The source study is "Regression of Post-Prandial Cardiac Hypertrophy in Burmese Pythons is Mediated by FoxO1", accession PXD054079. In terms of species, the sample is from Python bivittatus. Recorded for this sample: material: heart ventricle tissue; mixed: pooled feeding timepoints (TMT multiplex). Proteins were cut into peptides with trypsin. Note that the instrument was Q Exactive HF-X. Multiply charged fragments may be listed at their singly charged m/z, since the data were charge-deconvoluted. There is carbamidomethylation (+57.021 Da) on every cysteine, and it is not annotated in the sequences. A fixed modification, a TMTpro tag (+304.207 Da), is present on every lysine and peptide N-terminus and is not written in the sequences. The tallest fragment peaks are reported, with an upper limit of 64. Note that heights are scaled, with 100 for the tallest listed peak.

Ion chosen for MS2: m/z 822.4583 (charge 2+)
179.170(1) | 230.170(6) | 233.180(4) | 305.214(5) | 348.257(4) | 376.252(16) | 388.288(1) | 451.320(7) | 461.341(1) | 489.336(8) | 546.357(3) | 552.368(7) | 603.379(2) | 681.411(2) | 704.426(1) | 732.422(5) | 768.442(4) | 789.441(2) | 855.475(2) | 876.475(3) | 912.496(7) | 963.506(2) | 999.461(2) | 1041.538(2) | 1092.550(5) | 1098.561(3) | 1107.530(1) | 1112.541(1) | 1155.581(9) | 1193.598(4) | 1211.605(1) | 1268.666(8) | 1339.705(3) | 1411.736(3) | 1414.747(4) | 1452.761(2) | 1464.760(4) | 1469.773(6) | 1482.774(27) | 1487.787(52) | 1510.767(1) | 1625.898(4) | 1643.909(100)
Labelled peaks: y1 +K (451.320), y2 +T (552.368), y3 +E (681.411), y4 +S (768.442), y5 +S (855.475), y6 +G (912.496), y7 +E (1041.538), y8 +G (1098.561), y9 +G (1155.581), y10 +L (1268.666), b1 +A (376.252), b2 +L (489.336), b3 +G (546.357), b4 +G (603.379), b5 +E (732.422), b6 +G (789.441), b7 +S (876.475), b8 +S (963.506), b9 +E (1092.550), b10 +T (1193.598), a1 (348.257), a2 (461.341), a5 (704.426), precursor (1643.909), cleaved tag (305.214)
Proposed peptides:
* ALGGEGSSETK 0.99
Theoretical neutral mass: 1642.9023 Da | Error: -0.2 ppm | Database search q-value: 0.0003 | Protein match: Alpha-2-macroglobulin (LOC103057914, A0A9F5J5F3) | Protein positions: 734-744 | Protein's organism: Python bivittatus | Measured neutral mass: 1642.902 Da | Stretches of unproven order: none